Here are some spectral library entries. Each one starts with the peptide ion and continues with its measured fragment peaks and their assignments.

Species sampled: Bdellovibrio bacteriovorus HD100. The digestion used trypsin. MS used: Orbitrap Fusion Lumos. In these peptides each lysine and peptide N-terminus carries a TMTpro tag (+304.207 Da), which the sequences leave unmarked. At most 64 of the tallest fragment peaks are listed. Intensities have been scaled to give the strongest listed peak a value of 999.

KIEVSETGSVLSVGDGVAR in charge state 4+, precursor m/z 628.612
moz=159.11, intensity=82
moz=175.12, intensity=78, ion=y1
moz=201.12, intensity=33, ion=int LS
moz=217.08, intensity=18, ion=int SE
moz=226.81, intensity=25
moz=226.83, intensity=77
moz=228.10, intensity=73, ion=int TGS-H2O
moz=229.13, intensity=60, ion=y2-NH3
moz=246.11, intensity=17, ion=int TGS
moz=246.16, intensity=30, ion=y2
moz=282.18, intensity=32
moz=283.14, intensity=24
moz=300.12, intensity=38
moz=301.15, intensity=20
moz=327.22, intensity=20
moz=329.15, intensity=23, ion=int VGDG
moz=357.14, intensity=15
moz=369.26, intensity=66, ion=b1++
moz=383.25, intensity=38
moz=389.25, intensity=25
moz=398.17, intensity=16
moz=402.25, intensity=469, ion=y4
moz=425.80, intensity=93, ion=b2++
moz=459.95, intensity=76
moz=465.95, intensity=62
moz=478.95, intensity=41
moz=490.32, intensity=351, ion=b3++
moz=501.96, intensity=87
moz=517.27, intensity=128, ion=y5
moz=539.86, intensity=490, ion=b4++
moz=574.29, intensity=865, ion=y6
moz=574.37, intensity=131, ion=b5-H2O++
moz=583.37, intensity=288, ion=b5++
moz=633.90, intensity=104
moz=638.89, intensity=97, ion=b6-H2O++
moz=647.90, intensity=674, ion=b6++
moz=673.36, intensity=361, ion=y7
moz=698.42, intensity=239, ion=b7++
moz=717.93, intensity=135, ion=b8-H2O++
moz=726.93, intensity=465, ion=b8++
moz=756.45, intensity=196
moz=760.39, intensity=810, ion=y8
moz=761.45, intensity=999, ion=b9-H2O++
moz=770.45, intensity=803, ion=b9++
moz=805.98, intensity=100
moz=810.98, intensity=236, ion=b10-H2O++
moz=819.98, intensity=168, ion=b10++
moz=855.47, intensity=41, ion=y9-H2O
moz=873.48, intensity=383, ion=y9
moz=911.03, intensity=113, ion=b12-H2O++
moz=921.59, intensity=11
moz=972.55, intensity=36, ion=y10
moz=979.64, intensity=17, ion=b3
moz=1059.58, intensity=19, ion=y11
moz=1078.71, intensity=11, ion=b4
moz=1134.65, intensity=13
moz=1137.65, intensity=11
moz=1139.65, intensity=11
moz=1360.74, intensity=23
moz=1361.75, intensity=32
moz=1364.74, intensity=31
moz=1379.76, intensity=22
moz=1382.76, intensity=19
moz=1384.77, intensity=18
Estimated probability: 0.99

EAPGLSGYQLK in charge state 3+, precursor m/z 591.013
moz=136.08, intensity=463, ion=imm Y
moz=193.10, intensity=110, ion=int GY-CO
moz=214.15, intensity=31
moz=221.09, intensity=42, ion=int GY
moz=225.04, intensity=41
moz=226.16, intensity=22, ion=y1++
moz=226.82, intensity=210
moz=230.17, intensity=54
moz=239.09, intensity=32
moz=240.17, intensity=18
moz=280.13, intensity=22
moz=292.13, intensity=63, ion=int YQ
moz=301.68, intensity=25
moz=305.21, intensity=76, ion=tag ion
moz=308.12, intensity=41, ion=int SGY
moz=330.19, intensity=47
moz=337.19, intensity=78
moz=337.73, intensity=101
moz=349.15, intensity=32, ion=int GYQ
moz=372.73, intensity=30
moz=386.73, intensity=66
moz=388.29, intensity=57
moz=421.24, intensity=90
moz=430.24, intensity=65
moz=434.26, intensity=261, ion=b1
moz=435.75, intensity=44
moz=449.75, intensity=76
moz=450.32, intensity=46
moz=451.32, intensity=999, ion=y1
moz=477.30, intensity=45, ion=a2
moz=504.29, intensity=32
moz=505.29, intensity=607, ion=b2
moz=517.28, intensity=22
moz=563.35, intensity=26
moz=563.40, intensity=30
moz=564.40, intensity=632, ion=y2
moz=602.35, intensity=17, ion=b3
moz=631.38, intensity=20, ion=a4
moz=658.37, intensity=28
moz=659.37, intensity=682, ion=b4
moz=662.86, intensity=17
moz=674.45, intensity=47, ion=y3-H2O
moz=675.44, intensity=220, ion=y3-NH3
moz=692.46, intensity=194, ion=y3
moz=703.34, intensity=16
moz=744.46, intensity=136, ion=a5
moz=772.45, intensity=263, ion=b5
moz=831.49, intensity=34, ion=a6
moz=841.47, intensity=32, ion=b6-H2O
moz=855.53, intensity=37, ion=y4
moz=859.48, intensity=151, ion=b6
moz=888.51, intensity=32, ion=a7
moz=898.50, intensity=89, ion=b7-H2O
moz=912.55, intensity=26, ion=y5
moz=915.50, intensity=16
moz=916.50, intensity=397, ion=b7
moz=999.58, intensity=23, ion=y6
moz=1019.60, intensity=27
moz=1023.62, intensity=16
moz=1025.62, intensity=24
moz=1051.57, intensity=47, ion=a8
moz=1079.57, intensity=63, ion=b8
moz=1155.75, intensity=18
moz=1207.63, intensity=25, ion=b9
Estimated probability: 0.99